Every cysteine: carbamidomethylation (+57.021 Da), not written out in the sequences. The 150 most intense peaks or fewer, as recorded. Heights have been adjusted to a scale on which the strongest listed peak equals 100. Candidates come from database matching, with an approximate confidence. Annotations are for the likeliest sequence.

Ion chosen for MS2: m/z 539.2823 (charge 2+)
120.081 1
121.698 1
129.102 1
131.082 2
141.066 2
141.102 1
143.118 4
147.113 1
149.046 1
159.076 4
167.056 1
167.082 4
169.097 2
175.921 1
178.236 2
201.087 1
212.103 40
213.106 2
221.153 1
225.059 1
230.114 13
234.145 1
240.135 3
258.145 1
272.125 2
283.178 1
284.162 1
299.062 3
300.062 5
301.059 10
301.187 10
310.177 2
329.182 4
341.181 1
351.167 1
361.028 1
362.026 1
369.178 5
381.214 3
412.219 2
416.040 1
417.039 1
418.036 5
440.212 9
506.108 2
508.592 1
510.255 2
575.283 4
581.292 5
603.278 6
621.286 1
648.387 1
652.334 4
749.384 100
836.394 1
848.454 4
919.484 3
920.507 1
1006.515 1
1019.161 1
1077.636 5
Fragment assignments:
147.113: y1
310.177: y2
381.214: y3
510.255: y4
581.292: y5
652.334: y6
749.384: y7
848.454: y8
919.484: y9
1006.515: y10
159.076: b2
230.114: b3
329.182: b4
129.102: y1-H2O
141.066: b2-H2O
212.103: b3-H2O
131.082: a2
301.187: a4
141.102: internal-PA-CO
169.097: internal-PA
201.087: internal-AE
240.135: internal-PAA
258.145: internal-SAV
272.125: internal-AAE
369.178: internal-PAAE
440.212: internal-PAAEA
603.278: internal-PAAEAY
213.106: b3-H2O M+1
Call: ASAVPAAEAYK
Match probability: 99%
Modified residues: none
Calculated mass: 1076.5502 Da
Precursor error: -0.2 ppm
Intensity explained: 79%
Protein: Fumarylacetoacetate hydrolase domain-containing protein 2 isoform X2 (LOC113494914, A0A7E5VLT0)
Protein positions: 179-189
Precursor neutral mass: 1076.550 Da

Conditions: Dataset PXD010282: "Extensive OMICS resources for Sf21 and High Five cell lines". The study covers Spodoptera frugiperda and Trichoplusia ni. Recorded for this sample: strain: High Five; material: cells; extract: tryptic peptides, high pH reversed-phase prefractionated; method: MaxQuant Andromeda peak list, HCD FTMS. Digestion protease: trypsin. Note that fragments of known charge are reported as if singly charged.